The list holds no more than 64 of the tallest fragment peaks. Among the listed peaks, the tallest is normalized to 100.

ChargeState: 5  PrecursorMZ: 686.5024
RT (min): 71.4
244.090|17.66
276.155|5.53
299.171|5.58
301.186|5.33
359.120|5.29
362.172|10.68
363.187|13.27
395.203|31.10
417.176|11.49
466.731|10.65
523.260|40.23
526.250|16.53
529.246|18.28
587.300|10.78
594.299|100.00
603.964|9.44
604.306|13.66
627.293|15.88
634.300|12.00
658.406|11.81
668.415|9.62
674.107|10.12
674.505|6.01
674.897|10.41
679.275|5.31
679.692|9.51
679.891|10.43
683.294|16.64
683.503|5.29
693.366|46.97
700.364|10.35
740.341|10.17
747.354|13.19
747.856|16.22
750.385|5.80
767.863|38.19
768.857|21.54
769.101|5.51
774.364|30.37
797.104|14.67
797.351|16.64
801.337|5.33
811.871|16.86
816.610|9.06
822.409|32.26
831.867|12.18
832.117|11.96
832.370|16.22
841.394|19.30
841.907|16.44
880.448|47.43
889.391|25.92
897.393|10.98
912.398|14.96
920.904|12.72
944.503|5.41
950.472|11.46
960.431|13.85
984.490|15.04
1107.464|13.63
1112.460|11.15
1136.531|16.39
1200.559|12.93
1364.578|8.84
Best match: NEDQRPHDYSDM[Oxidation]DKFPRPSHADFTYSEK - confident
Mods: oxidation on M12
Formula: C147H210N42O52S
Calculated monoisotopic mass: 3427.4800 Da
Error: -1.3 ppm
Share of listed intensity explained: 22%
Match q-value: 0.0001
Species: Saccharomyces cerevisiae
Residues whose order the peaks leave open: N1-E2, Q4-P6, H7-D11, M12-D13, P16-H20, E27-K28
Assigned peaks: 244.090 -> b2, 276.155 -> y2, 359.120 -> b3, 363.187 -> y3, 526.250 -> y4, 603.964 -> y15³⁺, 627.293 -> y5, 679.275 -> b11²⁺, 740.341 -> b6, 767.863 -> y13²⁺, 774.364 -> y6, 841.394 -> y14²⁺, 889.391 -> y7, 960.431 -> y8

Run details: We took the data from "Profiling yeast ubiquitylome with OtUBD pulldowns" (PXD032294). The sample is from Saccharomyces cerevisiae. The sample: material: whole cell lysate, affinity pulldown eluate; medium: YPD; time: mid-exponential phase. Proteins were subjected to digestion with trypsin. Mass spectrometer used: Q Exactive.